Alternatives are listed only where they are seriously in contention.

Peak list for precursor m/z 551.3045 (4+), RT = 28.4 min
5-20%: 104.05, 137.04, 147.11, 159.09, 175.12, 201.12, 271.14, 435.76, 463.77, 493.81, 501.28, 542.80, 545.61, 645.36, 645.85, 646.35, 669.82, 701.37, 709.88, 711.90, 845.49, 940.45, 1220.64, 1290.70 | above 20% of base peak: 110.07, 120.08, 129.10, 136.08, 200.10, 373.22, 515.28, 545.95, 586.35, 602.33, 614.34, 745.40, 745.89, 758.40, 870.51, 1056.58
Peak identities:
ion	m/z
immonium F	120.08
immonium Y	136.08
immonium W	159.09
y1	175.12
int(AQ)	200.10
int(AQA)	271.14
y7(2+)	435.76
b4	515.28
a5	586.35
b5	614.34
y5	645.36
y10(2+)	645.85
y10(2+) 13C	646.35
y11-NH3(2+)	701.37
y11(2+)	709.88
y12(2+)	745.40
y7	870.51
y8	1056.58
y10	1290.70
Best match: RFPNVVAQAYWPKEEVLR (confident, 99%)
Elemental formula: C103H156N28O26
Mass error: +6.5 ppm
Backbone bonds with an ion: 9 of 17
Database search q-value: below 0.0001
Protein match: Polymerase beta nucleotidyltransferase domain-containing protein (DEACI_0636, A0A8S0XV38)
Location: 165-182
Taxon: Acididesulfobacillus acetoxydans
Measured neutral mass: 2201.189 Da
Residues whose order the peaks leave open: R1-N4, A9-Y10, P12-K13, E14-L17
Likely co-fragmented peptide: GKYTVEFDLTQPTR [z=3] - y3 373.22, y4 501.28, y5 602.33, b8 940.45

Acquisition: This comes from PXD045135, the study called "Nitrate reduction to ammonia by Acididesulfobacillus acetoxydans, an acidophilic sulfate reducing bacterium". The sample comes from Acididesulfobacillus acetoxydans. Conditions of this sample: strain: DSM 29876; material: cells; medium: anoxic basal medium with glycerol and yeast extract; time: mid-exponential phase; treatment: nitrate as electron acceptor (20 mM nitrate). Digestion of the proteins employed trypsin. MS2 spectra: HCD, acquired on Orbitrap Exploris 480.